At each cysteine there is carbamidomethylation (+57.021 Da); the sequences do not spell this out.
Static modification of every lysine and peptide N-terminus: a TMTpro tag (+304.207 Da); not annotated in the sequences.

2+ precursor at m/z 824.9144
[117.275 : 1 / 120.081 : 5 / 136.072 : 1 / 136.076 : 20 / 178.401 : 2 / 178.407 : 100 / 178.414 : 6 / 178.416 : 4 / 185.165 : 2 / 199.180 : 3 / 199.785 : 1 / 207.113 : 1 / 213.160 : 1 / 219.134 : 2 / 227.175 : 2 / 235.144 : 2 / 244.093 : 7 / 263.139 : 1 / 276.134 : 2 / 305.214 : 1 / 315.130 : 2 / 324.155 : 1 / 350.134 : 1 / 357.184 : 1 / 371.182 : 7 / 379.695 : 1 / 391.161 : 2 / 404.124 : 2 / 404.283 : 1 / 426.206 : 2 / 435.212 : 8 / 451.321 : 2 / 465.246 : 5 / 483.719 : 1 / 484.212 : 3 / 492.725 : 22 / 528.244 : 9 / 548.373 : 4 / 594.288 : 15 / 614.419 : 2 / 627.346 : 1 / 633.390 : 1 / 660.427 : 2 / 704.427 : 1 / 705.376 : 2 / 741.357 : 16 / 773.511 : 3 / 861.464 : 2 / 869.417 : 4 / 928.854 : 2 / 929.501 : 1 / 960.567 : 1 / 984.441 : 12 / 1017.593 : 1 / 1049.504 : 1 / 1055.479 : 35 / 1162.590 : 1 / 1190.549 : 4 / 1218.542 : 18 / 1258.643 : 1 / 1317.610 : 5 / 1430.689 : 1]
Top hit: CEFQDAYVLLS
Confidence in the match: 99%
Close rivals: none in contention
Mods: only the fixed ones
Formula: C68[13C]7H114N14[15N]2O23S
Intensity explained: 40%
Backbone bonds with an ion: 9 of 10
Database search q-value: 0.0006
Source protein: 60 kDa heat shock protein, mitochondrial (HSPD1, P10809)
Protein positions: 237-247
Precursor neutral mass: 1647.814 Da
Order not fixed by the main ion series: L10-S11
Peak labels: 219.13 [y2], 465.25 [b1], 594.29 [b2], 741.36 [b3], 869.42 [b4], 984.44 [b5], 1055.48 [b6], 1218.54 [b7], 1317.61 [b8], 1430.69 [b9], 1190.55 [a7], 315.13 [int. QDA], 350.13 [int. DAY], 391.16 [int. FQD], 120.08 [imm(F)], 136.08 [imm(Y)], 305.21 [intact tag]

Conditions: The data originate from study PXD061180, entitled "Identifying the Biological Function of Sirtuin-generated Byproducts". Source organism: Homo sapiens. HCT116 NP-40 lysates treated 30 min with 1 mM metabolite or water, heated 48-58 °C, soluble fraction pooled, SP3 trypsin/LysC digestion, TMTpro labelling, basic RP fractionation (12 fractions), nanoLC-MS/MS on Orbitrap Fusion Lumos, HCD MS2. Sample conditions: strain: HCT116; material: cell lysate; extract: soluble fraction after 48-58 °C heat gradient; multiplexed treatments: water control, O-acetyl-ADP-ribose, ADP-ribose, nicotinamide, NAD, AMP (1 mM each). Enzyme: trypsin. Instrument and fragmentation method: Orbitrap Fusion Lumos, HCD.